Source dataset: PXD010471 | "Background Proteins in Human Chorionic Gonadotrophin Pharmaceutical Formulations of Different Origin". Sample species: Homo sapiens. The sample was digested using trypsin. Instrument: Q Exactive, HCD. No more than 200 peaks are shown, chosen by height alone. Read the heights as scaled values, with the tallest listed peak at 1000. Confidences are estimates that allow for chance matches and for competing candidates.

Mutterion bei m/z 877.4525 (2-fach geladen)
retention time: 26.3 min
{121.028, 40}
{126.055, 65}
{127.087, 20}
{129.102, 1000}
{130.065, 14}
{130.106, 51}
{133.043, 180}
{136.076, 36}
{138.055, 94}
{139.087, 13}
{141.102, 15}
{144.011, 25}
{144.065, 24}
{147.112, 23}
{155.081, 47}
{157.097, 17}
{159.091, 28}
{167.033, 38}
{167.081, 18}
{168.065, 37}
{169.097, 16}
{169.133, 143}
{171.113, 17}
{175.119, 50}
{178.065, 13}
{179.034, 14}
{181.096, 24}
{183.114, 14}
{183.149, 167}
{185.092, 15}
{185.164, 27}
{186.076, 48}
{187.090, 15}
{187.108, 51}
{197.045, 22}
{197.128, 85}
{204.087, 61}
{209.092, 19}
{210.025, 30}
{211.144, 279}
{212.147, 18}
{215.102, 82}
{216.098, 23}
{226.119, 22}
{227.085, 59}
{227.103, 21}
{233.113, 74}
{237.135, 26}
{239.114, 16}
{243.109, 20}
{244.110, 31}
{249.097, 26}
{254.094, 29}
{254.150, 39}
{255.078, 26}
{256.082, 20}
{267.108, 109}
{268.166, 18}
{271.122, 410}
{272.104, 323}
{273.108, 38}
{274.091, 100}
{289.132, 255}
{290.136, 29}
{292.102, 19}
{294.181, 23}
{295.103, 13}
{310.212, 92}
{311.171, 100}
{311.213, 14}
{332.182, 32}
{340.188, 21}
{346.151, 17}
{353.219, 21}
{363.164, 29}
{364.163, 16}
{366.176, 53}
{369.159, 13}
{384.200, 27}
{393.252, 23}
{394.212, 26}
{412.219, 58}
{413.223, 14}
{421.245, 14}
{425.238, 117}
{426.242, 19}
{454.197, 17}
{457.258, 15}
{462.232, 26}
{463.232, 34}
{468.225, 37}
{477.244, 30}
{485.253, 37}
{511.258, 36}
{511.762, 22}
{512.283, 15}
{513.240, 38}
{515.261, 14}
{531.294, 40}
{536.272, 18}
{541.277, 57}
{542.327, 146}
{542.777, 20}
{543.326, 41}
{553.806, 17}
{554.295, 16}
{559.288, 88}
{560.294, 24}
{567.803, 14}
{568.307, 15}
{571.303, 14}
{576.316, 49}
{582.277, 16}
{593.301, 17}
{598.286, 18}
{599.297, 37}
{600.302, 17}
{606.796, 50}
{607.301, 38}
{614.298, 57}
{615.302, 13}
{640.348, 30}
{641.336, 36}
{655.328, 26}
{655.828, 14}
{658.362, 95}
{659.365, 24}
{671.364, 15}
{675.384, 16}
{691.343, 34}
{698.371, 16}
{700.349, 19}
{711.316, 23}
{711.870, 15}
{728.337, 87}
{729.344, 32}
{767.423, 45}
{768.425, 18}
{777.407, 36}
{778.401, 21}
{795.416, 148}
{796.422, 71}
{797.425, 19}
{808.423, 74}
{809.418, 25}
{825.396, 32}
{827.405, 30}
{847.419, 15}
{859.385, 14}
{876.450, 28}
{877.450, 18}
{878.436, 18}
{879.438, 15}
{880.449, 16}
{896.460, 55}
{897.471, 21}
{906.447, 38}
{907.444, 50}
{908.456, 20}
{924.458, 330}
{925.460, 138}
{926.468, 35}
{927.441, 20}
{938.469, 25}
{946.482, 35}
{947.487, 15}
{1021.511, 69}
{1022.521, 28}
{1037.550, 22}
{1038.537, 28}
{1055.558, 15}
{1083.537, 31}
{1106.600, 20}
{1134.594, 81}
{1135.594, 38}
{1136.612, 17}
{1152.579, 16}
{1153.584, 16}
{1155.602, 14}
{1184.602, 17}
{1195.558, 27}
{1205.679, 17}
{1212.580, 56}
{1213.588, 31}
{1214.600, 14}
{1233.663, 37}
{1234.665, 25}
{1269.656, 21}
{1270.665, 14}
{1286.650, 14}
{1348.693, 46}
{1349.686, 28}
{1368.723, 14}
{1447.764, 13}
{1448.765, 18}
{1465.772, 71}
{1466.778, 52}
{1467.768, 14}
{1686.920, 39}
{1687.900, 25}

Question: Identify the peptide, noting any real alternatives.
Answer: C[+57.0215]KPVNTFVHEPLVDV (confidence 98%)

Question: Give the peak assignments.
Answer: 133.043 a1, 215.102 y2-H2O, 233.113 y2, 271.122 b2-H2O, 272.104 b2-NH3, 273.108 b2-NH3 isotope, 289.132 b2, 290.136 b2 isotope, 310.212 internal PLV, 311.171 internal PVN, 311.213 internal PLV isotope, 332.182 y3, 340.188 internal EPL, 346.151 internal HEP-H2O, 363.164 internal NTF, 364.163 internal HEP, 366.176 internal VHE, 369.159 b3-NH3, 412.219 internal PVNT, 413.223 internal PVNT isotope, 425.238 internal PLVD, 426.242 internal PLVD isotope, 457.258 a4, 462.232 internal VNTF, 463.232 internal VHEP, 468.225 b4-NH3, 477.244 internal HEPL, 485.253 b4, 542.327 y5, 543.326 y5 isotope, 559.288 internal PVNTF, 560.294 internal PVNTF isotope, 571.303 a5, 582.277 b5-NH3, 598.286 b10-NH3 2+, 599.297 b5, 600.302 b5 isotope, 606.796 b10 2+, 607.301 b10 2+ isotope, 655.328 b11 2+, 655.828 b11 2+ isotope, 671.364 y6, 700.349 b6, 711.870 b12 2+, 808.423 y7, 847.419 b7, 877.450 precursor 2+, 946.482 b8, 947.487 b8 isotope, 1083.537 b9, 1155.602 y10, 1195.558 b10-NH3, 1212.580 b10, 1213.588 b10 isotope, 1214.600 b10 2nd isotope, 1269.656 y11, 1270.665 y11 isotope, 1368.723 y12, 1447.764 y13-H2O, 1448.765 y13-NH3, 1465.772 y13, 1466.778 y13 isotope

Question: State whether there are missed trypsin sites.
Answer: It has none.

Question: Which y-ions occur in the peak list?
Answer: y2, y3, y5, y6, y7, y10, y11, y12 and y13.